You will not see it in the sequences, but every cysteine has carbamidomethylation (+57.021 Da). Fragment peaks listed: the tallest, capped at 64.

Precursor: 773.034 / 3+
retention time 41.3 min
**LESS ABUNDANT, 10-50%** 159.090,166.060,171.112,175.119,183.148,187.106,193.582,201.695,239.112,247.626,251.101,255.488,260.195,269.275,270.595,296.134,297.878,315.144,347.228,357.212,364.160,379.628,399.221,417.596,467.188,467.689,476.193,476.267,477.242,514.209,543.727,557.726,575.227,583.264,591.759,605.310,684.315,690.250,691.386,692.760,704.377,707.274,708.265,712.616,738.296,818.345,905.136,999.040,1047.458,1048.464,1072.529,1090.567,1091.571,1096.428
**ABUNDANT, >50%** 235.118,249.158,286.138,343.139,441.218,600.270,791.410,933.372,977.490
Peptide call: [Acetyl]-HYDYSKDYIIWSVEESLK (confidence 45%)
Neutral mass: 2316.080 Da
Ion assignments:
  260.195 y2
  347.228 y3
  476.267 y4
  605.310 y5
  704.377 y6
  791.410 y7
  977.490 y8
  1090.567 y9
  343.139 b2
  708.265 b5
  476.193 b7²⁺
  557.726 b8²⁺
  690.250 b5-H2O
  818.345 b6-H2O
  933.372 b7-H2O
  467.188 b7-H2O²⁺
  1096.428 b8-H2O
  315.144 a2
  159.090 immonium W
  1091.571 y9 M+1

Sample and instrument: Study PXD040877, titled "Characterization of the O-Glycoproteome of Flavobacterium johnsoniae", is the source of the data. Species of origin: Flavobacterium johnsoniae UW101. Sample conditions: strain: UW101; material: soluble fraction; extract: SDS-PAGE gel bands, trypsin digest. Proteins were cut into peptides with trypsin. Run on Orbitrap Fusion Lumos.